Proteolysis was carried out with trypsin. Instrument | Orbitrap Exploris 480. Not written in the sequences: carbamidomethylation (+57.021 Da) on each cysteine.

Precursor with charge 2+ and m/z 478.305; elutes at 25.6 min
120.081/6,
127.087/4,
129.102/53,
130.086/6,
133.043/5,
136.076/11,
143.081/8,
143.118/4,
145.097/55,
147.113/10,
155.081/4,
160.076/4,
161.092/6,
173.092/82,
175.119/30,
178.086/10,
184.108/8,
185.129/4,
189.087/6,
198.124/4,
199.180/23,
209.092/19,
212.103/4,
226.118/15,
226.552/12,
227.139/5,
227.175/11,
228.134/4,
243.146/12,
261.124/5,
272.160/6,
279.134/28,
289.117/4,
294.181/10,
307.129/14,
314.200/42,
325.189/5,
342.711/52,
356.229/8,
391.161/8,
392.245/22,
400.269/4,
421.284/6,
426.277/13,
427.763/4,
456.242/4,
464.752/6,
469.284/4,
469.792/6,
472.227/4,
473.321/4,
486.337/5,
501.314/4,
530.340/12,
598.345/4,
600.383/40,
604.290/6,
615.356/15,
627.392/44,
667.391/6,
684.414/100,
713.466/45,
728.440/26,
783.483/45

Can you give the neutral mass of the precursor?
(m/z − 1.00728) × 2 = 954.595 Da.

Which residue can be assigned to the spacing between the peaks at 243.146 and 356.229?
Gap: 113.083 | Match: leucine or isoleucine (L/I) | Residue mass: 113.084

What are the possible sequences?
NKINVVIR, very strong, 99%

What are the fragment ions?
175.12 (y1) | 226.12 (b2-NH3) | 243.15 (b2) | 356.23 (b3) | 421.28 (y7++) | 469.79 (precursor-NH3++) | 486.34 (y4) | 600.38 (y5) | 713.47 (y6)

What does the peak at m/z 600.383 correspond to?
Assignment for m/z 600.383: y5, i.e. the last 5 residues (NVVIR), charge 1+.

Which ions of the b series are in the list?
b2 and b3.